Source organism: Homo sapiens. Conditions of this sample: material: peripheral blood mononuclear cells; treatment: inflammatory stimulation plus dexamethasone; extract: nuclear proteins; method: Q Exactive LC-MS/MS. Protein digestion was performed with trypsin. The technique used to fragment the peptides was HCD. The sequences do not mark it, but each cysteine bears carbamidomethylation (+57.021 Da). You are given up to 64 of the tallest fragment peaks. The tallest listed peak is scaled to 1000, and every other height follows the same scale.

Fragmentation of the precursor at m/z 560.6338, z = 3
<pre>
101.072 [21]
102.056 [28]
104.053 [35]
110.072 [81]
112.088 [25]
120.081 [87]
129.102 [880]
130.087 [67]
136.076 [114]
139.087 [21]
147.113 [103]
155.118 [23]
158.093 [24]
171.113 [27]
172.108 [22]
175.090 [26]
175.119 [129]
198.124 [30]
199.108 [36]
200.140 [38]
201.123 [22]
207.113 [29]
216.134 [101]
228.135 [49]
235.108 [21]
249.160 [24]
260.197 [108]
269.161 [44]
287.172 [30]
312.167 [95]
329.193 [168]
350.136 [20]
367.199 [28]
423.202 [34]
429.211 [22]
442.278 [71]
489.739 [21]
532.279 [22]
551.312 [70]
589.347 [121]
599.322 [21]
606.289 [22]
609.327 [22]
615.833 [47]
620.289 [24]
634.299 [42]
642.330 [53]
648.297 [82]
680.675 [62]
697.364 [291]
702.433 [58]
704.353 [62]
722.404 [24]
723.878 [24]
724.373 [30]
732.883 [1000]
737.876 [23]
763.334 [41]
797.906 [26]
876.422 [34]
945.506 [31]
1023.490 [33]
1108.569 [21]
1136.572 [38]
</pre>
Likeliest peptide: SKAYERNELFLPGR [0.99]
Mods: none
Molecular formula: C75H118N22O22
Theoretical neutral mass: 1678.8791 Da
Share of listed intensity explained: 55%
Bonds covered: 10 of 13
From protein: Protein Red (IK, Q13123)
Position in protein: 223-236
Taxon: Homo sapiens
Fragment matches: 175.119 -> y1, 329.193 -> y3, 442.278 -> y4, 589.347 -> y5, 702.433 -> y6, 945.506 -> y8, 551.312 -> y9^2, 615.833 -> y10^2, 697.364 -> y11^2, 732.883 -> y12^2, 216.134 -> b2, 287.172 -> b3, 489.739 -> b8^2, 158.093 -> y1-NH3, 312.167 -> y3-NH3, 723.878 -> y12-H2O^2, 724.373 -> y12-NH3^2, 198.124 -> b2-H2O, 199.108 -> b2-NH3, 269.161 -> b3-H2O, 200.140 -> int KA, 207.113 -> int AY-CO, 235.108 -> int AY, 102.056 -> imm E, 112.088 -> imm R-NH3, 120.081 -> imm F, 136.076 -> imm Y